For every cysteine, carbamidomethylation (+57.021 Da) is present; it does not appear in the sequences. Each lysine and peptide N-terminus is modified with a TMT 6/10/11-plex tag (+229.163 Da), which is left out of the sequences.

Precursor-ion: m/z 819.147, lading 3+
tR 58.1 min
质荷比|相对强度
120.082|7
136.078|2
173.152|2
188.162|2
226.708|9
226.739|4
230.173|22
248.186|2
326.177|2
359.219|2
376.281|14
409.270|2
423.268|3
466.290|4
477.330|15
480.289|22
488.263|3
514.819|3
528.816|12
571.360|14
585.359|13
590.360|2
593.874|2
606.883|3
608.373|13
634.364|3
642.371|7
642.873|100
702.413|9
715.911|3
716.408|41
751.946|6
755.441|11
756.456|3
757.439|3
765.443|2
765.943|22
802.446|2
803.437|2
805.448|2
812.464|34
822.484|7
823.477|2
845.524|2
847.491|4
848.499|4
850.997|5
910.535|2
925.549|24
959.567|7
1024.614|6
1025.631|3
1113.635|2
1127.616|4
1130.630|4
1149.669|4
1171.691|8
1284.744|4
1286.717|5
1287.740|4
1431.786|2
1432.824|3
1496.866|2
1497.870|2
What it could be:
1. EEKNPIDFVLGFMTK	99%
Modified residues: only the fixed ones
Monoisotopic mass: 2454.3801 Da
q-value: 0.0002
Measured neutral mass: 2454.419 Da
Order not shown by the fragments: none
Assignments:
- immonium F, 120.082
- cleaved tag, 230.173
- int PID, 326.177
- b1, 359.219
- y1, 376.281
- b3(2+), 423.268
- y2, 477.330
- b4(2+), 480.289
- b2, 488.263
- b5(2+), 528.816
- b6(2+), 585.359
- y3-H2O, 590.360
- y3, 608.373
- b7-NH3(2+), 634.364
- b7(2+), 642.873
- b8(2+), 716.408
- y4, 755.441
- y4 13C, 756.456
- b9(2+), 765.943
- y5, 812.464
- b10(2+), 822.484
- b3, 845.524
- b11(2+), 850.997
- y6, 925.549
- b4, 959.567
- y7, 1024.614
- y7 13C, 1025.631
- y8, 1171.691
- b7, 1284.744
- y9, 1286.717
- y9 13C, 1287.740
- y11, 1496.866
- y11 13C, 1497.870

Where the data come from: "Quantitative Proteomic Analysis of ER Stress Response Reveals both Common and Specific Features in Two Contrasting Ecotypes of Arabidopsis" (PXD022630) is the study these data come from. Taxon: Arabidopsis thaliana. Conditions of this sample: material: whole seedlings. Proteins were cut into peptides with trypsin. Fragmentation by HCD; spectra measured on Q Exactive.